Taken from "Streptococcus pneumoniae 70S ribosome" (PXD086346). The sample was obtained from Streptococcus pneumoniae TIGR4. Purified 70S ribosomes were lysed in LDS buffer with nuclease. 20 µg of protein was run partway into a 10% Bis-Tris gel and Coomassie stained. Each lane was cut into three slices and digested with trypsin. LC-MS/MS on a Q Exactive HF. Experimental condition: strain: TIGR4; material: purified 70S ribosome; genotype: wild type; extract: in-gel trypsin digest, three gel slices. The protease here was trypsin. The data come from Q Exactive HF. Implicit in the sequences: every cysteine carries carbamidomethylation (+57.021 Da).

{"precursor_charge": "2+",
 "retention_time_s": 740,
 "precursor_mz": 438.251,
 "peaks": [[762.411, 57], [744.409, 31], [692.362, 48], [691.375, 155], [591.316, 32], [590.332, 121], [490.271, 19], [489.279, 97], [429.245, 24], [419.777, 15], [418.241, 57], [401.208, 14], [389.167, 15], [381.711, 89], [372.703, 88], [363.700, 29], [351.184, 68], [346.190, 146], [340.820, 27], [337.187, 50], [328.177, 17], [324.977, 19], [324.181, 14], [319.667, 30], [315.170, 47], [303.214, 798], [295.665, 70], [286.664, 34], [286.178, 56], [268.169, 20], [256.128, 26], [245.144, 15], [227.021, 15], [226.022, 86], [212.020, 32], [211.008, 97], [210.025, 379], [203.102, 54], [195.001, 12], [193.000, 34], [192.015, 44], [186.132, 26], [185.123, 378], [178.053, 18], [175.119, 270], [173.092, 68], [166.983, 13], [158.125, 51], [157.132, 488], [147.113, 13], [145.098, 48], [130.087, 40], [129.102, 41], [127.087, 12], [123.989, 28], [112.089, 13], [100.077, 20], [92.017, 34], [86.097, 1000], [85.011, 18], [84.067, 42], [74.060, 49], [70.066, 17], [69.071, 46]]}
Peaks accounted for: 175.119 is y1, 303.214 is y2, 418.241 is y3, 489.279 is y4, 245.144 is y4^2, 590.332 is y5, 295.665 is y5^2, 691.375 is y6, 346.190 is y6^2, 762.411 is y7, 381.711 is y7^2, 286.178 is b3, 401.208 is y3-NH3, 286.664 is y5-H2O^2, 337.187 is y6-H2O^2, 744.409 is y7-H2O, 372.703 is y7-H2O^2, 268.169 is b3-H2O, 157.132 is a2, 429.245 is precursor-H2O^2, 145.098 is internal AT-CO, 173.092 is internal AT, 203.102 is internal TT, 389.167 is internal TTAD, 74.060 is imm. T, 86.097 is imm. L/I, 112.089 is imm. R-NH3
Best candidate: IATTADKR
Match confidence: 0.99
PTMs: none
Share of listed intensity explained: 68%
From protein: Oligopeptide transport system permease protein AmiC (amiC, P0A4M7)
Location: 46-53
Organism: Streptococcus pneumoniae
Measured neutral mass: 874.487 Da
Residues the ladder does not order: none